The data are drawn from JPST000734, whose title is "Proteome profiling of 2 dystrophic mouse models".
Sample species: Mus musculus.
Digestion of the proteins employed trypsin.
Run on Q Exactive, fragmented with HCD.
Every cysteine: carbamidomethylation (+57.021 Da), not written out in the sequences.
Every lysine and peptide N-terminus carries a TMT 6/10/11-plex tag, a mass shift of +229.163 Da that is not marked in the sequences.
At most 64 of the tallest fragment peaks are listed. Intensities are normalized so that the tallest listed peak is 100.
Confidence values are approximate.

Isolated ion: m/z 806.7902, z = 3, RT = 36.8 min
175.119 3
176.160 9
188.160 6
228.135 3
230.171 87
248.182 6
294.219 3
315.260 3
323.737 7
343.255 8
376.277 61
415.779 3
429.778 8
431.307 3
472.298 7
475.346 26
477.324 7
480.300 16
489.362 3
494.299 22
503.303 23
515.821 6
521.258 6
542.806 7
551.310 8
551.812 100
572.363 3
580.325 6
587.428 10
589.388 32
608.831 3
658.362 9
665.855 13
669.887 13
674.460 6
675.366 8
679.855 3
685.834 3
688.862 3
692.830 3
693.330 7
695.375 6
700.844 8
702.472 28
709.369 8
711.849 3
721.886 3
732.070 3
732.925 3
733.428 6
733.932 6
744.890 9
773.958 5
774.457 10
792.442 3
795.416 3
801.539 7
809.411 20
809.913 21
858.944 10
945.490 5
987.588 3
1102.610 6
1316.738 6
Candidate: KSPSEN[+0.9840]GGNSAEVLNVK
Probability correct: 0.99
Error: +4.8 ppm | Explained intensity: 68% | From protein: Myosin light chain kinase, smooth muscle (Mylk, Q6PDN3) | Protein positions: 977-993 | Protein's organism: Mus musculus | Measured neutral mass: 2417.349 Da
Fragment matches:
| m/z | ion |
|---|---|
| 551.812 | b6++ |
| 230.171 | tag ion |
| 376.277 | y1 |
| 589.388 | y3 |
| 702.472 | y4 |
| 475.346 | y2 |
| 494.299 | b5++ |
| 809.913 | b12++ iso1 |
| 809.411 | b12++ |
| 665.855 | b9++ |
| 587.428 | b1 |
| 858.944 | b13++ |
| 744.890 | b11++ |
| 709.369 | b10++ |
| 429.778 | b4++ |
| 801.539 | y5 |
| 542.806 | b6-H2O++ |
| 580.325 | b7++ |
| 674.460 | b2 |
| 1316.738 | y11 |
| 1102.610 | b6 |
| 294.219 | b1++ |
| 572.363 | y3-NH3 |
| 228.135 | internal-LN |
| 608.831 | b8++ |
| 987.588 | b5 |